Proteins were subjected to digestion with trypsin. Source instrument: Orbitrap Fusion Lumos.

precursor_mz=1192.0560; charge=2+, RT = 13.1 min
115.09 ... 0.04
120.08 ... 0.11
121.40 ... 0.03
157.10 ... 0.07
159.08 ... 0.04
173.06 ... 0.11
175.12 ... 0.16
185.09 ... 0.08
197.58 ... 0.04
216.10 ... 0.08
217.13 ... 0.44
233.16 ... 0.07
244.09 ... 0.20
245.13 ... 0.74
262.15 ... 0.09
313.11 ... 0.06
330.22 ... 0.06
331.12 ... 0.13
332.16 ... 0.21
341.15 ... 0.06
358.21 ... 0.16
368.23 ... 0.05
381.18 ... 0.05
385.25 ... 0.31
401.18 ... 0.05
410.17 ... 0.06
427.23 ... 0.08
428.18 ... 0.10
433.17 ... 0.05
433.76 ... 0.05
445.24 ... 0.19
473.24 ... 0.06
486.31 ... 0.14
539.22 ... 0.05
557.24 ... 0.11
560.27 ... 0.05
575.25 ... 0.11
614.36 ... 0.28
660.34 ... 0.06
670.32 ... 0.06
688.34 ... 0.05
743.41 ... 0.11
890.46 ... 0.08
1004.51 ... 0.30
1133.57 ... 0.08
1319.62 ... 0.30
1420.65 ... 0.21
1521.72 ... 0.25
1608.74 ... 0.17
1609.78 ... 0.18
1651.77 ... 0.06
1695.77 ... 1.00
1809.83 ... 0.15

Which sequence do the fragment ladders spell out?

A neutral mass of 2382.097 Da follows from the precursor at m/z 1192.0560 with charge 2+.

y-ion ladder, read starting at the C-terminus, from H2O plus a proton (19.018):
y1 175.12: +156.10 = R
y3 385.25: +210.13 = tentatively L/I + P, order unknown
y4 486.31: +101.06 = T
y5 614.36: +128.05 = Q
y6 743.41: +129.05 = E
y7 890.46: +147.05 = F
y8 1004.51: +114.05 = N
y(n) 1319.62: +315.11 = tentatively E + W, order unknown
y(n) 1420.65: +101.03 = T
y(n) 1521.72: +101.07 = T
y(n) 1608.74: +87.02 = S
y(n) 1695.77: +87.03 = S
Intact peptide (MH+) less the final y ion: 687.33 = an unresolved gap

b series (read from the N-terminus; start 1.007, a proton):
b2 173.06: +172.05 = tentatively D + G, order unknown
b3 244.09: +71.03 = A
b4 331.12: +87.03 = S
b5 428.18: +97.06 = P
b6 575.25: +147.07 = F
b7 688.34: +113.09 = L/I

Partial sequence: [172.05]ASPFLSSTT[315.11]NFEQT[210.13]R. Each L may be isoleucine.

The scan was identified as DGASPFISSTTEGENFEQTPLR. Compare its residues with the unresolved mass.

DG accounts for the 172.05 gap (calc. 172.048).
EGE accounts for the 315.11 gap (calc. 315.107).
PL accounts for the 210.13 gap (calc. 210.137).
Peptide mass: 2382.098 Da (calculated).

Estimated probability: 99%
Assignments: 120.08: imm(F), 157.10: SP-CO internal, 159.08: AS internal, 173.06: b2, 175.12: y1, 185.09: SP internal, 216.10: a3, 217.13: PF-CO internal, 244.09: b3, 245.13: PF internal, 313.11: b4-H2O, 331.12: b4, 332.16: SPF internal, 358.21: PFI internal, 368.23: y3-NH3, 385.25: y3, 410.17: b5-H2O, 428.18: b5, 445.24: SPFI internal, 486.31: y4, 557.24: b6-H2O, 575.25: b6, 614.36: y5, 670.32: b7-H2O, 688.34: b7, 743.41: y6, 890.46: y7, 1004.51: y8, 1319.62: y11, 1420.65: y12, 1521.72: y13, 1608.74: y14, 1695.77: y15